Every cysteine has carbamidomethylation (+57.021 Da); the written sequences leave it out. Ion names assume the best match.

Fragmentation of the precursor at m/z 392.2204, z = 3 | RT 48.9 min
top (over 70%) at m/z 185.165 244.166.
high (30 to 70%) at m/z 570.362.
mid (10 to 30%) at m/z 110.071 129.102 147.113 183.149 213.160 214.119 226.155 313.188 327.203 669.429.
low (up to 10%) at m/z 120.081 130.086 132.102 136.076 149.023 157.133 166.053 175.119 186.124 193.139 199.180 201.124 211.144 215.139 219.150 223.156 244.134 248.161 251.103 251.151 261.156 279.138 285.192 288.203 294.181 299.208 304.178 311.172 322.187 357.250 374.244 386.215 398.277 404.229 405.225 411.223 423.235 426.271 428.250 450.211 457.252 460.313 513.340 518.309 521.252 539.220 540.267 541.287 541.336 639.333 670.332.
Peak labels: 147.113: y1 +K | 248.161: y2 +T | 411.223: y3 +Y | 540.267: y4 +E | 639.333: y5 +V | 251.151: b2 +HL | 322.187: b3 +A | 423.235: b4 +T | 129.102: y1-H2O | 130.086: y1-NH3 | 304.178: b3-H2O | 405.225: b4-H2O | 518.309: b5-H2O | 223.156: a2 | 386.215: prec-H2O(3+) | 110.071: imm. H | 136.076: imm. Y
ID: HLATIVEYTK (prob. 90%)
Chemical formula: C54H87N13O16; Calculated monoisotopic mass: 1173.6394 Da; Error: -0.0 ppm; Matched intensity: 18%; Bonds covered: 8 of 9; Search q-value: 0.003
Probable second peptide in the scan: IVGGVIPK (2+, m/z 391.76): 213.160: b2 | 244.166: y2 | 327.203: b4 | 357.250: y3 | 426.271: b5 | 513.340: y5 | 570.362: y6 | 669.429: y7

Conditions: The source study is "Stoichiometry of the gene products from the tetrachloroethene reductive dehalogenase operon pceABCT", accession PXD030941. This one is from Dehalobacter restrictus. Protein cleavage by trypsin. MS/MS on Orbitrap Exploris 480, fragmentation by HCD.